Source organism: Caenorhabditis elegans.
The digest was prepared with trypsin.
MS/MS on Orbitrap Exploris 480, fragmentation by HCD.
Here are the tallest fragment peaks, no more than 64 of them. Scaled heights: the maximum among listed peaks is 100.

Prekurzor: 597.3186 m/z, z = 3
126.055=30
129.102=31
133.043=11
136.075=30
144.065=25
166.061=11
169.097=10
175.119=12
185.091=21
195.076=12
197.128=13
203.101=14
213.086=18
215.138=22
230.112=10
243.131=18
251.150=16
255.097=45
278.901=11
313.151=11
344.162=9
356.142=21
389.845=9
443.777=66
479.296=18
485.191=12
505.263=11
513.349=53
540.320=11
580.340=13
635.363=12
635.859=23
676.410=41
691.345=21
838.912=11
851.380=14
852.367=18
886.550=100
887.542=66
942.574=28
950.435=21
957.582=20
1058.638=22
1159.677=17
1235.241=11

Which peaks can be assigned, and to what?
175.12 is y1 | 513.35 is y4 | 676.41 is y5 | 886.55 is y7 | 443.78 is y7^2 | 957.58 is y8 | 479.30 is y8^2 | 1058.64 is y9 | 1159.68 is y10 | 580.34 is y10^2 | 144.07 is b1 | 635.36 is y11-H2O^2 | 635.86 is y11-NH3^2 | 255.10 is b2-H2O | 356.14 is b3-H2O | 485.19 is b4-H2O | 169.10 is int(AP) | 185.09 is int(TT-H2O) | 203.10 is int(TT) | 230.11 is int(QT) | 136.08 is immonium Y

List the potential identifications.
[Acetyl]-TETEQTTAPIYPLKR, almost certain, 99%